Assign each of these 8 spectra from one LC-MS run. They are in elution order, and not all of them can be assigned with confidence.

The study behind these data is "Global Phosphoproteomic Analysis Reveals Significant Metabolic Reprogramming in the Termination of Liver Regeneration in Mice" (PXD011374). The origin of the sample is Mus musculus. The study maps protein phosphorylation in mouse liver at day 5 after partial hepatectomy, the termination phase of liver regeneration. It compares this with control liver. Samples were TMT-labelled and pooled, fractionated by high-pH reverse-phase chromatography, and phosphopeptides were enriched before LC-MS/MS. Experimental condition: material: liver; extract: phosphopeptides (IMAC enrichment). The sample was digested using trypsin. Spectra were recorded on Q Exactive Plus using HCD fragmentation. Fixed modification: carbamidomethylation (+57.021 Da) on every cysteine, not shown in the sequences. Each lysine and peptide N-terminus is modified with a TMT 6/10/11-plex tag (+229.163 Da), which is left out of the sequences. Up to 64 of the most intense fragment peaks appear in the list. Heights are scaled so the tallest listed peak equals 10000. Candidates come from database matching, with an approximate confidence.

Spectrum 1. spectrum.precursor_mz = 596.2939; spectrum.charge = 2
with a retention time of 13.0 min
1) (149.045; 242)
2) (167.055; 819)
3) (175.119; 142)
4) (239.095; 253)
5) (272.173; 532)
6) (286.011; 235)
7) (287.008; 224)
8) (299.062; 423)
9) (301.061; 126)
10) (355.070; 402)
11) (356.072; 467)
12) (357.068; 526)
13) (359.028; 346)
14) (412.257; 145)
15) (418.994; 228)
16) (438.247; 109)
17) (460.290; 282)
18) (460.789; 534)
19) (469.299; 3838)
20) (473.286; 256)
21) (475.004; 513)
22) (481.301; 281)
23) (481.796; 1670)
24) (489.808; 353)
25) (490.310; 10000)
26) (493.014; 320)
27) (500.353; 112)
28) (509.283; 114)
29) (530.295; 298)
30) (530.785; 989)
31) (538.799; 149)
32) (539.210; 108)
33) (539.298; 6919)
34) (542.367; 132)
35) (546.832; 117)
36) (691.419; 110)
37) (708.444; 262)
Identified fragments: none made
Proposed sequence: no reliable match

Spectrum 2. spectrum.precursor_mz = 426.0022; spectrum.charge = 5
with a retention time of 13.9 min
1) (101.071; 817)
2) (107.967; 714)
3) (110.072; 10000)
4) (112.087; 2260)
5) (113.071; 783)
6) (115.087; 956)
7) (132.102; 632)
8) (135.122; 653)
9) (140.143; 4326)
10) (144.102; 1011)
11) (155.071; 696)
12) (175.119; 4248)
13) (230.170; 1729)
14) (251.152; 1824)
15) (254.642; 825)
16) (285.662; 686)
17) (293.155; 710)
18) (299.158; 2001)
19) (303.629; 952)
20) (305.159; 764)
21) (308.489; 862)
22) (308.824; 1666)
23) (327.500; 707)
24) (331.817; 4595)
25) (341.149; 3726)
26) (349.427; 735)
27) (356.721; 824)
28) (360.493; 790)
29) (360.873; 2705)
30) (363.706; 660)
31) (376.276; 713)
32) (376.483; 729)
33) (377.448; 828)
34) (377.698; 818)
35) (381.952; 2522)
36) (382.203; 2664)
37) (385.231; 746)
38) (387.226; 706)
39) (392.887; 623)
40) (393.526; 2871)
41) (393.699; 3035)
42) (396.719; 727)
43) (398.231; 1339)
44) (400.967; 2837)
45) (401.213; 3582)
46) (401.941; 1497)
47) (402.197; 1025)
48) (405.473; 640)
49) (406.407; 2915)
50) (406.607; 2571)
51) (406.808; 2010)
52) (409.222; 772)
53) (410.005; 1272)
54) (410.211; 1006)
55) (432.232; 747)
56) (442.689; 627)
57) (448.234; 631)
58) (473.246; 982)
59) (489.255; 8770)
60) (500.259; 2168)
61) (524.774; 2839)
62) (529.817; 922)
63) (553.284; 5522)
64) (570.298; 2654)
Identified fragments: 175.119 = y1 +R | 473.246 = y5 | 570.298 = y6 +P | 363.706 = y7^2 +R | 432.232 = y8^2 +H | 489.255 = y10^2 +GG | 524.774 = y11^2 +A | 553.284 = y12^2 +G | 251.152 = b2^2 +RD | 442.689 = b5^2 +S(+79.97)SE | 341.149 = b6^3 +H | 285.662 = b3-H3PO4^2 | 393.699 = b5-H3PO4^2 | 406.407 = p-H3PO4^5 | 110.072 = imm H | 112.087 = imm R-NH3 | 230.170 = tag ion | 406.607 = p-H3PO4^5 iso1 | 406.808 = p-H3PO4^5 iso2
Proposed sequence: RDS(+79.97)SEHGAGGHRPGGPSR
Reliability: tentative, 55%
Also possible: RDSS(+79.97)EHGAGGHRPGGPSR, tentative, 40%
Too few site-determining ions to place the modification firmly.
Source protein: Segment polarity protein dishevelled homolog DVL-2 (Dvl2, Q60838)

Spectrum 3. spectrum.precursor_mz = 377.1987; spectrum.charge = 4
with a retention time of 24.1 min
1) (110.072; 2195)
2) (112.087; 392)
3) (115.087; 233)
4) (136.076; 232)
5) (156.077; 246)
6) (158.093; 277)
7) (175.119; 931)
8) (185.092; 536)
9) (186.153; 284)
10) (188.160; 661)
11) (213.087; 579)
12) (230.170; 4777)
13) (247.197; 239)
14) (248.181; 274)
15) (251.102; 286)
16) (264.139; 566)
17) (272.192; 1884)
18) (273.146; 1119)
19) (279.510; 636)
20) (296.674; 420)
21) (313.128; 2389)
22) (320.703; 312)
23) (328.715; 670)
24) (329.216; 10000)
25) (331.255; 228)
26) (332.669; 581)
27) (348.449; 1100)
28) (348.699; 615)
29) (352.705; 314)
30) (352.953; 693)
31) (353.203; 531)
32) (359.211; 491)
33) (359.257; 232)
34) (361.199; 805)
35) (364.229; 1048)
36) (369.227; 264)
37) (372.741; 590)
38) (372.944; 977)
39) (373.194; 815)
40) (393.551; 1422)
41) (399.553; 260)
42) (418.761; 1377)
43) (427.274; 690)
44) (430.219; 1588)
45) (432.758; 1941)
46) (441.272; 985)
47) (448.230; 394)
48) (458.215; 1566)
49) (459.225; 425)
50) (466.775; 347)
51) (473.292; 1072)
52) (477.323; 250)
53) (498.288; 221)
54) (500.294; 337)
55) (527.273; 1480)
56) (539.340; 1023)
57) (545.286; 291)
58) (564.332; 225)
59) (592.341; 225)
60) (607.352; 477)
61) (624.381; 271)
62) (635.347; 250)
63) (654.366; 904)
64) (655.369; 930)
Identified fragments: 175.119 = y1 +R | 361.199 = y2 +W | 313.128 = y4^2 +PS(+79.97) | 441.272 = b3^2 +T(+79.97)KI | 158.093 = y1-NH3 | 430.219 = y3-H3PO4 | 527.273 = y4-H3PO4 | 264.139 = y4-H3PO4^2 | 432.758 = b3-NH3^2 | 352.705 = p-H3PO4^4 | 372.944 = p-NH3^4 | 112.087 = imm R-NH3 | 230.170 = tag ion | 373.194 = p-NH3^4 iso1
Proposed sequence: T(+79.97)KIPS(+79.97)WR
Reliability: doubtful, 30%

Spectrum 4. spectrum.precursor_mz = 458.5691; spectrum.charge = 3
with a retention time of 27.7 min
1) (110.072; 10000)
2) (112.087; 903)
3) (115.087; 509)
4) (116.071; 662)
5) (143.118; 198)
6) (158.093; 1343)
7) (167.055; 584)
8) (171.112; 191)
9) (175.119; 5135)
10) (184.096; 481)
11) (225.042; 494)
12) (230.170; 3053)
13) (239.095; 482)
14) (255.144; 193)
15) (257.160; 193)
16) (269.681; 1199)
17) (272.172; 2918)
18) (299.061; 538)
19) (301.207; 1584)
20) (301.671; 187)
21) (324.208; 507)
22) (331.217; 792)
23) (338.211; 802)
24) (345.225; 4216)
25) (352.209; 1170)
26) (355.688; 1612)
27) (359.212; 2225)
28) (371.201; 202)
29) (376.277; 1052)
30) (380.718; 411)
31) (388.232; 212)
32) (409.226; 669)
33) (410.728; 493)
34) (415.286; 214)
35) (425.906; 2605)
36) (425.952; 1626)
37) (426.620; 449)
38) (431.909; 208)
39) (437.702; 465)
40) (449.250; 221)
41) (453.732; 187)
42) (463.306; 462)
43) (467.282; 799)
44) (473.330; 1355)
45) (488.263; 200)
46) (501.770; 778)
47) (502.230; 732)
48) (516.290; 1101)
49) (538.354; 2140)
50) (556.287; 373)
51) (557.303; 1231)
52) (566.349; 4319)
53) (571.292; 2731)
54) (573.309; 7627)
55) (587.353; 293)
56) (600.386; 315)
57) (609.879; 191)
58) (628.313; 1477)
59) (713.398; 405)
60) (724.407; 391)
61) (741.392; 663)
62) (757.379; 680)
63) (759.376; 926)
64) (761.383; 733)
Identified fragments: 175.119 = y1 +R | 388.232 = y4 +GGV | 516.290 = y6 +GA | 573.309 = y7 +G | 355.688 = y8^2 +H | 301.207 = b1 +A | 158.093 = y1-NH3 | 257.160 = y2-NH3 | 371.201 = y4-NH3 | 556.287 = y7-NH3 | 488.263 = y11-H3PO4^2 | 467.282 = b3-H3PO4 | 566.349 = b4-H3PO4 | 352.209 = b5-H3PO4^2 | 380.718 = b6-H3PO4^2 | 409.226 = b7-H3PO4^2 | 501.770 = b10-H3PO4^2 | 425.906 = p-H3PO4^3 | 110.072 = imm H | 112.087 = imm R-NH3 | 230.170 = tag ion
Proposed sequence: APS(+79.97)VHGGAGGVR
Reliability: confident, 99%
Mods: phosphorylation on S3
Monoisotopic mass: 1372.6816 Da
Bond coverage: 6 of 11
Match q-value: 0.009
Source protein: Keratin, type I cytoskeletal 23 (Krt23, Q99PS0)

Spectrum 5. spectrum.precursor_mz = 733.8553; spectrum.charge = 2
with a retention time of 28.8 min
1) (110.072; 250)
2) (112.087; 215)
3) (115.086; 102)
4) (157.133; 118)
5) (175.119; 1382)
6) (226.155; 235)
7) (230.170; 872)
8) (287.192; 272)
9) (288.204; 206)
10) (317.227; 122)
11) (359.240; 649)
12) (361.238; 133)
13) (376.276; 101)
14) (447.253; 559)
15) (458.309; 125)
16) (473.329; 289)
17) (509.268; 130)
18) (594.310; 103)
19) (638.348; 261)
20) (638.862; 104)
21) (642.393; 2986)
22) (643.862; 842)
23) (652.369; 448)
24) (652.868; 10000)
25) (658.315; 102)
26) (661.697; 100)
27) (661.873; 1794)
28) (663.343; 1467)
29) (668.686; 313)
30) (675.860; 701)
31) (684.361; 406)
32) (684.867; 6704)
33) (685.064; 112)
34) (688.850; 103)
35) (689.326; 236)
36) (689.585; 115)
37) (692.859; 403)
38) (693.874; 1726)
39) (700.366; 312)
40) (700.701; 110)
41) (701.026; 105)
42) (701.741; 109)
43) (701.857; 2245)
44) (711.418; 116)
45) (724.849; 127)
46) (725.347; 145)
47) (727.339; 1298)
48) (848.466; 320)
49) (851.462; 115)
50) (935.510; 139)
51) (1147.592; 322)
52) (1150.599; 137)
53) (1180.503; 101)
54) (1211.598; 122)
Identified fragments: 175.119 = y1 +R | 288.204 = y2 +L | 359.240 = y3 +A | 458.309 = y4 +V | 642.393 = y6 +PS | 287.192 = b1 +G | 658.315 = b4 +M(+15.99)SH | 711.418 = y7-H3PO4 | 848.466 = y8-H3PO4 | 935.510 = y9-H3PO4 | 727.339 = b5-H3PO4 | 684.867 = p-H3PO4^2 | 701.857 = p-CH4SO^2 | 724.849 = p-H2O^2 | 725.347 = p-NH3^2 | 110.072 = imm H | 112.087 = imm R-NH3 | 230.170 = tag ion
Proposed sequence: GM(+15.99)SHS(+79.97)PSVALR
Reliability: confident, 99%
Mods: oxidation on M2 and phosphorylation on S5
Monoisotopic mass: 1465.6952 Da
Bond coverage: 7 of 10
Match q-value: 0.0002
Source protein: Prospero homeobox protein 1 (Prox1, P48437)

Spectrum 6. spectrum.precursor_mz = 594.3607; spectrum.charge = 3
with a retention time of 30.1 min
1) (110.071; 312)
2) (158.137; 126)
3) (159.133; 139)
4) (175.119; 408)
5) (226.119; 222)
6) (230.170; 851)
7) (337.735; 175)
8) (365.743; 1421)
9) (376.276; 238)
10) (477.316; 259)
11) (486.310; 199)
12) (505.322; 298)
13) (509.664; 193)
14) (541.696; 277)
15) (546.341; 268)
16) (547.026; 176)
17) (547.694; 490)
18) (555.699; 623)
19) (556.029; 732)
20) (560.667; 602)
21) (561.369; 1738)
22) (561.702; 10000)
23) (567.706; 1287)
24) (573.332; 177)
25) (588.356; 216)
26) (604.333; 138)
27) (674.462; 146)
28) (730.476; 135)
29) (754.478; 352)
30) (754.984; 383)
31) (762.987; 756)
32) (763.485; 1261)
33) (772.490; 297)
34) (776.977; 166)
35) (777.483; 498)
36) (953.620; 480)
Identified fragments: 175.119 = y1 +R | 730.476 = y4 +PTK | 365.743 = y4^2 | 674.462 = b2 +SK | 337.735 = b2^2 | 505.322 = y7-H3PO4^2 | 953.620 = b5-H3PO4 | 477.316 = b5-H3PO4^2 | 561.702 = p-H3PO4^3 | 588.356 = p-H2O^3 | 230.170 = tag ion
Proposed sequence: SKPLS(+79.97)PTKR
Reliability: fairly confident, 90%
Mods: phosphorylation on S5
Monoisotopic mass: 1780.0581 Da
Bond coverage: 3 of 8
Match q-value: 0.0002
Source protein: Crystallin beta-gamma domain containing 1 (Crybg1, A0A0G2JG52)

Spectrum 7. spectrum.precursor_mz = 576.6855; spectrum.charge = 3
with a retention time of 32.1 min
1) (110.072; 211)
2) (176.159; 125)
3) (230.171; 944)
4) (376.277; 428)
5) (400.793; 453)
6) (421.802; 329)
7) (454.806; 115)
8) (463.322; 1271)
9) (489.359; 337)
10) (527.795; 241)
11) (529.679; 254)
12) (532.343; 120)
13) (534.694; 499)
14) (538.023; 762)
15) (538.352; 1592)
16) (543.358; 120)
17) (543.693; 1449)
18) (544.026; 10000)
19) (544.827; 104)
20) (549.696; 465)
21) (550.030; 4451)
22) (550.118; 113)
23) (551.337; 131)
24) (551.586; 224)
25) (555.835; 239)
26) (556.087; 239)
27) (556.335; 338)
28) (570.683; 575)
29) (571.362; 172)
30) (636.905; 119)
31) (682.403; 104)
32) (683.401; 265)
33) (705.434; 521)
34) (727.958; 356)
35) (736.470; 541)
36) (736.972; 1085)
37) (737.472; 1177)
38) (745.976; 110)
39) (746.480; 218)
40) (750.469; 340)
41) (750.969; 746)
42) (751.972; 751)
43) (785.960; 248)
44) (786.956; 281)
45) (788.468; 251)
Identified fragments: 376.277 = y1 +K | 489.359 = y2 +L | 705.434 = y4 +SE | 421.802 = b3^2 +KVR | 788.468 = y5-H3PO4 | 463.322 = b4-H3PO4^2 | 571.362 = b6-H3PO4^2 | 544.026 = p-H3PO4^3 | 570.683 = p-H2O^3 | 230.171 = tag ion
Proposed sequence: KVRT(+79.97)SELK
Reliability: fairly confident, 85%
Mods: phosphorylation on T4
Monoisotopic mass: 1727.0315 Da
Bond coverage: 4 of 7
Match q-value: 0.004
Source protein: Kinesin family member 13B (Kif13b, A0A286YCV9)

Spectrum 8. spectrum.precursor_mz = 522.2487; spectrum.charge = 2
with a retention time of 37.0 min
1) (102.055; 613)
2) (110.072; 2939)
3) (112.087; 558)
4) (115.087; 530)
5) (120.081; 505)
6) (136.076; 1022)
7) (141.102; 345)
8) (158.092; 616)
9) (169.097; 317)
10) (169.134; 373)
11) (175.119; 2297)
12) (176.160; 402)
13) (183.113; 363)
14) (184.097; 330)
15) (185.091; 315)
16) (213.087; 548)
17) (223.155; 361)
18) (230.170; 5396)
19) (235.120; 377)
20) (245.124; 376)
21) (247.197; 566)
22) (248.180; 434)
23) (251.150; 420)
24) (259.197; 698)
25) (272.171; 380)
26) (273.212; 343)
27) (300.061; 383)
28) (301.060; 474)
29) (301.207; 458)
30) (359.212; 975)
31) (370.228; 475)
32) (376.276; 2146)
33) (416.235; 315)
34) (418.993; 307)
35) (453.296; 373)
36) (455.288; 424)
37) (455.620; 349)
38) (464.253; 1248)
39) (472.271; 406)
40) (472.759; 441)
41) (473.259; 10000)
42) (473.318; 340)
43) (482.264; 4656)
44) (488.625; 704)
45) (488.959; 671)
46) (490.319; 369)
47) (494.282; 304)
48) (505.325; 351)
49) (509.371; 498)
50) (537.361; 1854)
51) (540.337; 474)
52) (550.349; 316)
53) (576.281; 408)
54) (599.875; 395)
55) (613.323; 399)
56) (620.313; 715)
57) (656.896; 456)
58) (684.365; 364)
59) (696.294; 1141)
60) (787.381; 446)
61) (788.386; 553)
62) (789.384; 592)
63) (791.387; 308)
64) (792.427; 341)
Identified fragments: 175.119 = y1 +R | 576.281 = y5 | 301.207 = b1 +A | 158.092 = y1-NH3 | 245.124 = y2-NH3 | 370.228 = b2-H3PO4 | 613.323 = b4-H3PO4 | 684.365 = b5-H3PO4 | 273.212 = a1 | 473.259 = p-H3PO4^2 | 112.087 = imm R-NH3 | 230.170 = tag ion
Proposed sequence: AS(+79.97)WGASR
Reliability: fairly confident, 85%
Mods: phosphorylation on S2
Monoisotopic mass: 1042.4800 Da
Bond coverage: 3 of 6
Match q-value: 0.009
Source protein: Cdc42 effector protein 1 (Cdc42ep1, Q91W92)